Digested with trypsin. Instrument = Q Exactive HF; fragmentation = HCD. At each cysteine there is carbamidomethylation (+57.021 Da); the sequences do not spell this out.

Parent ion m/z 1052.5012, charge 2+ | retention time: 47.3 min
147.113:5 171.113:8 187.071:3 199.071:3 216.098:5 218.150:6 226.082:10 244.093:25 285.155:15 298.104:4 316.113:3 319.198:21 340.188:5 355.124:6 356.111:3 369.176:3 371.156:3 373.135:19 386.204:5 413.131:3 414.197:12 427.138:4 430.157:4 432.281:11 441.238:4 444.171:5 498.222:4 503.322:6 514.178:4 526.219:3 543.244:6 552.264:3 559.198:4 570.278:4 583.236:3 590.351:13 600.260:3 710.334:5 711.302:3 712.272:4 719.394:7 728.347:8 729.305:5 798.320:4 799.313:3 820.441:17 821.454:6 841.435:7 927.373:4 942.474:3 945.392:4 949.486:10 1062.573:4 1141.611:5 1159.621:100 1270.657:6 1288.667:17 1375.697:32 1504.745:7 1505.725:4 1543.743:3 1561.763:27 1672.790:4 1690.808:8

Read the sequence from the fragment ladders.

The precursor at m/z 1052.5012 with charge 2+ has a neutral mass of 2102.988 Da.

Take water plus a proton (19.018) as the start and read the y series from the C-terminus:
y1 147.113: +128.095 = K
y2 218.150: +71.037 = A
y3 319.198: +101.048 = T
y4 432.281: +113.083 = L/I
y5 503.322: +71.041 = A
y6 590.351: +87.029 = S
y7 719.394: +129.043 = E
y8 820.441: +101.047 = T
y9 949.486: +129.045 = E
y10 1062.573: +113.087 = L/I
y11 1159.621: +97.048 = P
y12 1288.667: +129.046 = E
y13 1375.697: +87.030 = S
y14 1504.745: +129.048 = E
y15 1561.763: +57.018 = G
y16 1690.808: +129.045 = E
MH+ minus the last y ion: 413.19 = an unassigned stretch

We read the b series from the N-terminus, starting from a proton (1.007):
b2 171.113: +170.106 = tentatively A + V, or G + L/I, order unknown
b3 285.155: +114.042 = N
b4 414.197: +129.042 = E
b5 543.244: +129.047 = E
b6 600.260: +57.016 = G
b7 729.305: +129.045 = E
b9 945.392: +216.087 = tentatively D + T, or E + S, order unknown

Reading, N- to C-terminus: (170.106 Da)NEEGESEPLETESALTAK (unresolved stretches are given as masses). Mass does not tell L from I, so L stands for either.

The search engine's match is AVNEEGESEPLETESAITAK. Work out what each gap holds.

- AV: calculated 170.106, observed 170.106
Its calculated mass is 2102.986 Da, and the precursor gives 2102.988.

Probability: 99%
Assignments:
- y1, 147.113
- b2, 171.113
- EG internal, 187.071
- NE-CO internal, 216.098
- y2, 218.150
- NE-H2O internal, 226.082
- NE internal, 244.093
- b3, 285.155
- EEG-H2O internal, 298.104
- EEG internal, 316.113
- y3, 319.198
- EPL internal, 340.188
- NEE-H2O internal, 355.124
- NEE internal, 373.135
- a4, 386.204
- b4, 414.197
- NEEG internal, 430.157
- y4, 432.281
- PLET internal, 441.238
- y5, 503.322
- b5-NH3, 526.219
- b5, 543.244
- PLETE internal, 570.278
- b6-NH3, 583.236
- y6, 590.351
- b6, 600.260
- b7-H2O, 711.302
- b7-NH3, 712.272
- y7, 719.394
- b7, 729.305
- b8-H2O, 798.320
- b8-NH3, 799.313
- y8, 820.441
- b9-H2O, 927.373
- b9, 945.392
- y9, 949.486
- y10, 1062.573
- y11-H2O, 1141.611
- y11, 1159.621
- y12-H2O, 1270.657
- y12, 1288.667
- y13, 1375.697
- y14, 1504.745
- y15-H2O, 1543.743
- y15, 1561.763
- y16-H2O, 1672.790
- y16, 1690.808